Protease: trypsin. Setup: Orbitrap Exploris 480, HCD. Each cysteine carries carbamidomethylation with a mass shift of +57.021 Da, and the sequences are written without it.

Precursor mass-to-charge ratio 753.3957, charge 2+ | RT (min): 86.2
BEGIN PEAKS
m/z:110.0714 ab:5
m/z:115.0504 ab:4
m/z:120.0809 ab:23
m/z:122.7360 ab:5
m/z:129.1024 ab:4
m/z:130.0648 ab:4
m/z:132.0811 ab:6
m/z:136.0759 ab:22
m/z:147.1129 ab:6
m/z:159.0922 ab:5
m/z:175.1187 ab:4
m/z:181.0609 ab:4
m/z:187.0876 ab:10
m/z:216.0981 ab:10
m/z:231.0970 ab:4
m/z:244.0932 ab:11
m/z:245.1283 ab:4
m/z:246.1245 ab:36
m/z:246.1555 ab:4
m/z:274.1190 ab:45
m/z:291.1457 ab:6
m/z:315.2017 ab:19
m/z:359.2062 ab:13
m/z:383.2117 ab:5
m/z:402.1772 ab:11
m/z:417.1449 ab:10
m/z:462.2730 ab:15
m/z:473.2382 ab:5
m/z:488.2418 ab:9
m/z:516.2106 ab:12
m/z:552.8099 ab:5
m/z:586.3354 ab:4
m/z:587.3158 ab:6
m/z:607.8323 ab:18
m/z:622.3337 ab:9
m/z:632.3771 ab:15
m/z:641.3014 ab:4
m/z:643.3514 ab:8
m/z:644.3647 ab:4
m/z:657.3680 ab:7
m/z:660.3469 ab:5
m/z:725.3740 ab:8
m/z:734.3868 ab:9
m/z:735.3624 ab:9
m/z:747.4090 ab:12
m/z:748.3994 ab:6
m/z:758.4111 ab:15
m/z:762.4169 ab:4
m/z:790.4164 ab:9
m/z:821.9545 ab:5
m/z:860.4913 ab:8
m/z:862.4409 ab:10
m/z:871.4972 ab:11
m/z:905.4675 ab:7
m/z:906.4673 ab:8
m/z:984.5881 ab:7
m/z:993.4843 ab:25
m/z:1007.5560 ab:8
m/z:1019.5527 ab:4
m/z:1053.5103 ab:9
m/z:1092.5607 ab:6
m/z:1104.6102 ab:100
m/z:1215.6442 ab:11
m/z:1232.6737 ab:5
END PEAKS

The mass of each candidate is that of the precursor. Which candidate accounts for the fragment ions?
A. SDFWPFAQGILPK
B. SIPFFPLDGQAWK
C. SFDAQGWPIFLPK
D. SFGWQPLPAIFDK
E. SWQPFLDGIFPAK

Final answer: E, SWQPFLDGIFPAK.

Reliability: 0.99
Peak identities:
147.1129  y1
315.2017  y3
462.2730  y4
632.3771  y6
747.4090  y7
860.4913  y8
1007.5560  y9
1104.6102  y10
552.8099  y10²⁺
1232.6737  y11
274.1190  b2
402.1772  b3
129.1024  y1-H2O
1215.6442  y11-NH3
607.8323  y11-H2O²⁺
246.1245  a2
245.1283  internal-PF
473.2382  internal-PFLD
120.0809  imm(F)
159.0922  imm(W)